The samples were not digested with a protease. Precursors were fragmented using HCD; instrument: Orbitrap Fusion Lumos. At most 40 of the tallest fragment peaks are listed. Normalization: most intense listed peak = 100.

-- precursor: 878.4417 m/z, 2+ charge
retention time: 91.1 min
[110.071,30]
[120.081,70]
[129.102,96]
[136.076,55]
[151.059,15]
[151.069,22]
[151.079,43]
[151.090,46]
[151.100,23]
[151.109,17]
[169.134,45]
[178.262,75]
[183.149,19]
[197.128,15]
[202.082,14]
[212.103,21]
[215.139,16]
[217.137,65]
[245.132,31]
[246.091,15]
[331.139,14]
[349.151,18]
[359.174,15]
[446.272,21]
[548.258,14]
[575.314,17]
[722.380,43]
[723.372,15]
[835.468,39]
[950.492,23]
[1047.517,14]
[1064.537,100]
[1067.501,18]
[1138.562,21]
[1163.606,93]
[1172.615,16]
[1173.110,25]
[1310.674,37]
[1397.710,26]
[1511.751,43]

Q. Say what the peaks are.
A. {"immonium F": 120.081, "int. NS": 202.082, "a(2)": 217.137, "b(2)": 245.132, "int. MN": 246.091, "int. NSF-18": 331.139, "int. NSF": 349.151, "b(3)": 359.174, "y(4)": 446.272, "y(5)": 575.314, "y(6)": 722.380, "y(7)": 835.468, "y(8)": 950.492, "y(9)-17": 1047.517, "y(9)": 1064.537, "y(10)": 1163.606, "y(11)": 1310.674, "y(12)": 1397.710, "y(13)": 1511.751}

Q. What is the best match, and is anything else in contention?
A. IMNSFVNDIFERIAS
ID confidence: almost certain, 99%

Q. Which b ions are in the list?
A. b2 and b3.

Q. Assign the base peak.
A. m/z 1064.537 represents y(9), namely the last 9 residues (NDIFERIAS), charge 1+.